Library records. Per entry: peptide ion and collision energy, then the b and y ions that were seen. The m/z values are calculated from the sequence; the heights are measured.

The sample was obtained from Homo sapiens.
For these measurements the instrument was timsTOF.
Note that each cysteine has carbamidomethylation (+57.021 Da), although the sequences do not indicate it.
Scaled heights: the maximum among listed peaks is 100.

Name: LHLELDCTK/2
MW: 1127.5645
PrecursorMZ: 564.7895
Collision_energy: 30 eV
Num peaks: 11
251.150 33 b2
364.234 68 b3
408.191 27 y3
523.218 27 y4
606.361 100 b5
636.302 31 y5
721.388 22 b6
765.345 58 y6
878.429 70 y7
982.466 25 b8
1015.488 38 y8

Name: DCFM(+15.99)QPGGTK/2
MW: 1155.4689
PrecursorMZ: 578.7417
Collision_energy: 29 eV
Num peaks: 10
305.182 38 y3
362.203 100 y4
423.133 61 b3
459.256 63 y5
570.169 34 b4
587.315 40 y6
698.227 85 b5
734.350 24 y7
881.419 52 y8
1010.371 29 b9

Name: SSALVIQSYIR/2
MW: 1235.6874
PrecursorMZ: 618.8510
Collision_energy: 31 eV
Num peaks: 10
246.108 8 b3
359.193 20 b4
458.261 35 b5
538.298 45 y4
571.345 32 b6
666.357 59 y5
779.441 100 y6
878.509 96 y7
991.594 58 y8
1062.631 38 y9

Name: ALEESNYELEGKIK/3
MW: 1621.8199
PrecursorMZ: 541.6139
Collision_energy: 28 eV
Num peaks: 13
445.313 78 y4
490.277 58 y8^2+
530.246 45 b5
547.298 87 y9^2+
574.356 100 y5
644.289 47 b6
655.335 79 y11^2+
687.440 87 y6
719.857 85 y12^2+
816.483 65 y7
979.546 64 y8
1093.589 69 y9
1180.621 48 y10

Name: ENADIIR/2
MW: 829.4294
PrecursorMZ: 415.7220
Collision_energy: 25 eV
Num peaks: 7
244.093 26 b2
288.203 50 y2
401.287 37 y3
430.157 19 b4
516.314 68 y4
587.351 100 y5
701.394 13 y6

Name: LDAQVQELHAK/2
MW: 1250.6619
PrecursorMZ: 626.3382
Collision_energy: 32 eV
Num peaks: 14
300.155 44 b3
355.209 35 y3
428.214 35 b4
468.293 22 y4
527.282 51 b5
597.336 37 y5
725.394 100 y6
784.384 41 b7
824.462 8 y7
952.521 38 y8
1023.558 37 y9
1034.526 24 b9
1105.564 16 b10
1138.585 38 y10

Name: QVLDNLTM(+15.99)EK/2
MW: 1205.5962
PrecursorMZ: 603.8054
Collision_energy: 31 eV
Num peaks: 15
228.134 9 b2
276.155 10 y2
341.218 10 b3
423.191 20 y3
456.245 9 b4
524.238 68 y4
570.288 2 b5
637.323 27 y5
683.372 17 b6
751.365 54 y6
784.420 5 b7
866.392 100 y7
979.477 74 y8
1060.498 6 b9
1078.545 11 y9

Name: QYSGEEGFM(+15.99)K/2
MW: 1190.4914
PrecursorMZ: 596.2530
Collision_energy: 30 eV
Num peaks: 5
441.217 43 y3
627.281 38 y5
756.323 42 y6
813.345 100 y7
900.377 71 y8

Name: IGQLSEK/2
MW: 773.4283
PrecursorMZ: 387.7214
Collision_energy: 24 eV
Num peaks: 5
276.155 4 y2
363.187 31 y3
476.271 17 y4
604.330 22 y5
661.352 100 y6

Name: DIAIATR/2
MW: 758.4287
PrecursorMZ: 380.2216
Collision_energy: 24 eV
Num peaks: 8
229.118 2 b2
276.167 6 y2
300.155 6 b3
347.204 29 y3
460.288 25 y4
484.277 6 b5
531.325 100 y5
644.409 4 y6